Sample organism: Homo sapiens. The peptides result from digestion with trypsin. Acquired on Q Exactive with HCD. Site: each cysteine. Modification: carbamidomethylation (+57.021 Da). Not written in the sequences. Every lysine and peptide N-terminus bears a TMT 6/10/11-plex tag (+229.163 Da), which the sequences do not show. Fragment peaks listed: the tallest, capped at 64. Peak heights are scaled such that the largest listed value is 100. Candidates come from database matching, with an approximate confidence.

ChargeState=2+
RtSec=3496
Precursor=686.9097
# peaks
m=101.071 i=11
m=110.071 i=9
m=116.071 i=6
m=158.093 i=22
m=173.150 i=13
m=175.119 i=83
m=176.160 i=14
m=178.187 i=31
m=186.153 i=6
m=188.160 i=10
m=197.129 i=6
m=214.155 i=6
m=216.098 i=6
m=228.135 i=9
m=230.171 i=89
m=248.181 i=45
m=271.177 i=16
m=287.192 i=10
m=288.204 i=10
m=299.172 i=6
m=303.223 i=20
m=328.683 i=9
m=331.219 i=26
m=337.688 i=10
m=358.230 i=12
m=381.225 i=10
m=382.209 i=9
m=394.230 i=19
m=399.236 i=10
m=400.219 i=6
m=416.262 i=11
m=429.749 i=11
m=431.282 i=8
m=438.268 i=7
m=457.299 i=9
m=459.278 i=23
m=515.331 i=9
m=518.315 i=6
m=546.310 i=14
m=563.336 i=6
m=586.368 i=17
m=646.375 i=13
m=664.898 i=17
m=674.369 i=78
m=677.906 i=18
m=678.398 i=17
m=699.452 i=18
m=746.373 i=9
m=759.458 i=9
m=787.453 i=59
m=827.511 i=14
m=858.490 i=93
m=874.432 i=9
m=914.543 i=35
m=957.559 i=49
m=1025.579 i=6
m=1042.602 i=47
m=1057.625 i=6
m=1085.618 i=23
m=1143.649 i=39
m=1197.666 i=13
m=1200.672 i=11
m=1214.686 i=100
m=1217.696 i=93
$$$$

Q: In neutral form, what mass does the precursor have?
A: A neutral mass of 1371.805 Da follows from (m/z − 1.00728) × 2.

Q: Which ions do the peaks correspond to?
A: 175.119 y1 +R, 288.204 y2 +I, 416.262 y3 +Q, 515.331 y4 +V, 586.368 y5 +A, 699.452 y6 +L, 827.511 y7 +Q, 914.543 y8 +S, 1042.602 y9 +Q, 331.219 b1 +T, 459.278 b2 +Q, 546.310 b3 +S, 674.369 b4 +Q, 787.453 b5 +L, 858.490 b6 +A, 957.559 b7 +V, 1085.618 b8 +Q, 158.093 y1-NH3, 271.177 y2-NH3, 399.236 y3-NH3, 1025.579 y9-NH3, 303.223 a1, 431.282 a2, 518.315 a3, 646.375 a4, 759.458 a5, 1057.625 a8, 677.906 parent-H2O^2+, 678.398 parent-NH3^2+, 216.098 internal QS, 228.135 internal VQ, 299.172 internal AVQ, 400.219 internal SQLA, 101.071 Q immonium, 230.171 cleaved tag

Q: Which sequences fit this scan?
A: TQSQLAVQIR, firm

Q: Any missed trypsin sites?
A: No.